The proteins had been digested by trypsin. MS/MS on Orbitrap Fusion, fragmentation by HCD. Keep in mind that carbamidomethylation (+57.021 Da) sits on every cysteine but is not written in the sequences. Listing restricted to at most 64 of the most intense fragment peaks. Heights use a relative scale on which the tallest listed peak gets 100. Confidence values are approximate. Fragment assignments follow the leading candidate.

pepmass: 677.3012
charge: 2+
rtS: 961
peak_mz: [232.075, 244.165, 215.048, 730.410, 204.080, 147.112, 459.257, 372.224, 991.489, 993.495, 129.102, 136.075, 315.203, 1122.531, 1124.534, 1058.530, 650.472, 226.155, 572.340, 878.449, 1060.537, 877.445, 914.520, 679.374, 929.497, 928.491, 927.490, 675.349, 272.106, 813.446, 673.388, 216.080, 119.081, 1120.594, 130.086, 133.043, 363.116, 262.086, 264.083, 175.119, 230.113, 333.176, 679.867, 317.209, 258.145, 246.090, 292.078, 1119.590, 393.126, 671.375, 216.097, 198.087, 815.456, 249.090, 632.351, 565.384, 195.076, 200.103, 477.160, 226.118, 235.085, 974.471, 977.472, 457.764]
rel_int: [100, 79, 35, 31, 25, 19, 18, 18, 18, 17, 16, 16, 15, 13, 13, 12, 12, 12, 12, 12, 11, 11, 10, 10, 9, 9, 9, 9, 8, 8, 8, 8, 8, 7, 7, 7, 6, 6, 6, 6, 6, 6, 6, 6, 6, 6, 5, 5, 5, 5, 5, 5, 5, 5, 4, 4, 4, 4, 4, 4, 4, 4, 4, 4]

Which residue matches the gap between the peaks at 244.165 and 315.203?
That is a gap of 71.038, so it matches alanine (A) (residue mass 71.037).

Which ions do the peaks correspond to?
{"147.112": "y1", "244.165": "y2", "315.203": "y3", "372.224": "y4", "459.257": "y5", "572.340": "y6", "673.388": "y7", "730.410": "y8", "877.445": "y9", "991.489": "y10", "1122.531": "y11", "232.075": "b2", "363.116": "b3", "477.160": "b4", "129.102": "y1-H2O", "130.086": "y1-NH3", "226.155": "y2-H2O", "813.446": "y9-CH4SO", "927.490": "y10-CH4SO", "974.471": "y10-NH3", "1058.530": "y11-CH4SO", "204.080": "a2", "198.087": "int. SGA-H2O", "216.097": "int. SGA", "226.118": "int. GAP", "246.090": "int. MN", "258.145": "int. LSG", "262.086": "int. NM(+15.99)", "264.083": "int. CM-CO", "292.078": "int. CM", "393.126": "int. MNM(+15.99)", "133.043": "immonium C(cam)", "878.449": "y9 M+1", "928.491": "y10-CH4SO M+1", "929.497": "y10-CH4SO M+2"}

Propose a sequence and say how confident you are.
{"ACMNM(+15.99)GTLSGAPK": "99%"}

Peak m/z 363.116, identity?
m/z 363.116 is labelled b3, which refers to the first 3 residues (ACM), charge 1+.

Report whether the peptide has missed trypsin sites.
It has none.

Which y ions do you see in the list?
y1, y2, y3, y4, y5, y6, y7, y8, y9, y10 and y11.

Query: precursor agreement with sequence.
The mass error is -0.6 ppm, as the calculated m/z is 677.3016.